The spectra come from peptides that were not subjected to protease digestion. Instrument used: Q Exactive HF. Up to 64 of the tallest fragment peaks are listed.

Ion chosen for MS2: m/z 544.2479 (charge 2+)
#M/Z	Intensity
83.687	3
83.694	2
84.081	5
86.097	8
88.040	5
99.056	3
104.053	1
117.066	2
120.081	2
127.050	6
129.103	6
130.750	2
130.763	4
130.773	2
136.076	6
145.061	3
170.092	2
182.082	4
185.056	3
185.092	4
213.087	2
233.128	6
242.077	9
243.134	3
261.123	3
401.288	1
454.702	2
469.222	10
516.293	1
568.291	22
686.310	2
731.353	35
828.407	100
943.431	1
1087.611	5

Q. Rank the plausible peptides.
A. GSDPYVRMY
Chance of being right: 0.99

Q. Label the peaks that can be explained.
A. Imm-D = 88.040, Imm-M = 104.053, a2 = 117.066, b2-18 = 127.050, Imm-Y = 136.076, b2 = 145.061, y1 = 182.082, internal-DP-28 = 185.092, internal-DP = 213.087, internal-PY-28 = 233.128, b3-18 = 242.077, internal-PY = 261.123, y3 = 469.222, internal-PYVR = 516.293, y4 = 568.291, y5 = 731.353, y6 = 828.407, y7 = 943.431